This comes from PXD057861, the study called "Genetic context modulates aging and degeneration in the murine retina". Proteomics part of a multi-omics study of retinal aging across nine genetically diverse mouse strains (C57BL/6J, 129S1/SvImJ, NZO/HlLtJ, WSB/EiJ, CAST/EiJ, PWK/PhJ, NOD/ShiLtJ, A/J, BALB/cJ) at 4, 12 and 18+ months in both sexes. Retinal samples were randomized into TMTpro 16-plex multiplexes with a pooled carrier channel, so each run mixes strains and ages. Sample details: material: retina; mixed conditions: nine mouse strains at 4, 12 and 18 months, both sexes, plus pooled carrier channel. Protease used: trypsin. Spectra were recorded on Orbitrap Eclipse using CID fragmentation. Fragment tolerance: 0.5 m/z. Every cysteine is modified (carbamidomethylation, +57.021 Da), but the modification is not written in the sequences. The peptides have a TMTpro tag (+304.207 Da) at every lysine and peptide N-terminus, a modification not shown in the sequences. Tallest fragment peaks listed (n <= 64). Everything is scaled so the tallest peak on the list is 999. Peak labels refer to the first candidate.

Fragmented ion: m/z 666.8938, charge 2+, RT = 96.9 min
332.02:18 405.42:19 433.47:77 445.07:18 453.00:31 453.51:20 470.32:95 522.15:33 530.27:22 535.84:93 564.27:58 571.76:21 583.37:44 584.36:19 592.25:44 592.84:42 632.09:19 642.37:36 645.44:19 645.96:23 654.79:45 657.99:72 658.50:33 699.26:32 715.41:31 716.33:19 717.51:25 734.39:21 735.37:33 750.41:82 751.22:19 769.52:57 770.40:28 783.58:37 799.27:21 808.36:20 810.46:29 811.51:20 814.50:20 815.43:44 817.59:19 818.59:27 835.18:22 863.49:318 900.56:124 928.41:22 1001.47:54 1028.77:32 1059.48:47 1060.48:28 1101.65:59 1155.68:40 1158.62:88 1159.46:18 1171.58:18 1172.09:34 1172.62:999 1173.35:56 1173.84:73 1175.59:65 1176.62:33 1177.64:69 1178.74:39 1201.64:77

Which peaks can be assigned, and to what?
y4 at 470.32 | y5 at 583.37 | y6 at 769.52 | y7 at 900.56 | b2 at 564.27 | b3 at 750.41 | b4 at 863.49 | b7 at 1158.62 | precursor-H2O²⁺ at 657.99 | y5+i at 584.36 | b3+i at 751.22 | y6+i at 770.40 | b7+i at 1159.46

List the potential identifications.
QMWLPVVR
Confidence: confident

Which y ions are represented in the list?
y4, y5, y6 and y7.

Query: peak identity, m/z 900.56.
The peak at m/z 900.56 is y7: the last 7 residues (MWLPVVR), charge 1+.

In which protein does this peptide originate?
Phosphoglycerate mutase 1 (Pgam1, Q9DBJ1), residues 76 to 83.

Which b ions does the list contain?
b2, b3, b4 and b7.